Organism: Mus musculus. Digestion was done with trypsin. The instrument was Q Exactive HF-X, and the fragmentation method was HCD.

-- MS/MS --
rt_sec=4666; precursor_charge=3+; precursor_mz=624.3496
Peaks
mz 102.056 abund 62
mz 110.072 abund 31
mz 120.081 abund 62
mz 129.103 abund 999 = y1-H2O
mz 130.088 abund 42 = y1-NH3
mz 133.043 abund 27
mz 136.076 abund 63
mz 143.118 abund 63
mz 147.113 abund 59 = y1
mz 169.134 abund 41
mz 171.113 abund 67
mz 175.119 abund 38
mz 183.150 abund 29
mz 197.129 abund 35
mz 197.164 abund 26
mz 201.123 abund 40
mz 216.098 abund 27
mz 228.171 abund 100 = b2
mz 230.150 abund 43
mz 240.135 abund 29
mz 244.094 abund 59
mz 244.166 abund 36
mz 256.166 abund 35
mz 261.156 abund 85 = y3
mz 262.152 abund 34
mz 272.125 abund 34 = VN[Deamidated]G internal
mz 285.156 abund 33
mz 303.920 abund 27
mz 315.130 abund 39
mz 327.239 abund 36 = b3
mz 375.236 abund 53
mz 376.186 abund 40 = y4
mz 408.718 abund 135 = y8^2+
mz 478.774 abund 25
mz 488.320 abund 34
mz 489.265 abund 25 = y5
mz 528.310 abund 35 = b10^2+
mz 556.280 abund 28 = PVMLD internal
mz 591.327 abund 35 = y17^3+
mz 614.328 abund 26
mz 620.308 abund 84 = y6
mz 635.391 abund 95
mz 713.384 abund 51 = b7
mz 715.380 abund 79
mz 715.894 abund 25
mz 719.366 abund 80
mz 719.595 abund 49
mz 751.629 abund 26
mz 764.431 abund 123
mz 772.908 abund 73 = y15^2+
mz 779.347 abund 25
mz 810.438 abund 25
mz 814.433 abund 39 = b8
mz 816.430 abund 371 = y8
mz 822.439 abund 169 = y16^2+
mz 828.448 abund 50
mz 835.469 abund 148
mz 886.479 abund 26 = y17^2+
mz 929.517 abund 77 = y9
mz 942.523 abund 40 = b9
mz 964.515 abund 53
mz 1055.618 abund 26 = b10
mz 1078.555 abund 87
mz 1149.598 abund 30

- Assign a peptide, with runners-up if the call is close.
  VKVN[Deamidated]GVDTKLPVMLDGGK 95%